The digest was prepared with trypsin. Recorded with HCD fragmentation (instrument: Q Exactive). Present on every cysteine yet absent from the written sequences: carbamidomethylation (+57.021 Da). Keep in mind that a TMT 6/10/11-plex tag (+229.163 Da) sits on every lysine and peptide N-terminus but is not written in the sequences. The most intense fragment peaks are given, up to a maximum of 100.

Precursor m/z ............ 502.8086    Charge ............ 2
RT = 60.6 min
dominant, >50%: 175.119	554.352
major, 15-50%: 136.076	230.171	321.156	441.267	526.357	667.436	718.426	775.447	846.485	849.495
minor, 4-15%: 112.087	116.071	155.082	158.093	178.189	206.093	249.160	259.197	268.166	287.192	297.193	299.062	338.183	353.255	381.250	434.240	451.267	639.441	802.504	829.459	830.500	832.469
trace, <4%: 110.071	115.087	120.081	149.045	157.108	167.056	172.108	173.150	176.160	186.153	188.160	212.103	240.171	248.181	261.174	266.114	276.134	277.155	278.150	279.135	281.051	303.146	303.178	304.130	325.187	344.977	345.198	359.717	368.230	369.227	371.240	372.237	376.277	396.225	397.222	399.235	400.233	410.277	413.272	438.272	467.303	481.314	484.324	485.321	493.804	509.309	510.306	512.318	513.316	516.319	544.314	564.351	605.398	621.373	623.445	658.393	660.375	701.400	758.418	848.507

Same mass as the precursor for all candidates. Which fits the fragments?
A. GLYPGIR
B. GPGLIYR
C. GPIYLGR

B; GPGLIYR. Ion types: b and y; matched: 6 for A, 12 for B and 6 for C.

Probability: 99%
Peak identities:
- b4, 554.35
- y1, 175.12
- b5, 667.44
- a4, 526.36
- immonium Y, 136.08
- b3, 441.27
- tag ion, 230.17
- y2-NH3, 321.16
- y6, 718.43
- b1, 287.19
- a5, 639.44
- internal PGL, 268.17
- y1-NH3, 158.09
- y2, 338.18
- a6, 802.50
- a1, 259.20
- internal PGLI, 381.25
- b6, 830.50
- internal PG, 155.08
- y3-NH3, 434.24
- immonium R-NH3, 112.09
- y3, 451.27
- internal IY-CO, 249.16
- y5, 621.37
- y6-NH3, 701.40
- y6++, 359.72
- prec-H2O++, 493.80
- internal IY, 277.16
- y1-H2O, 157.11
- internal PGLIY, 544.31
- y4, 564.35
- a3, 413.27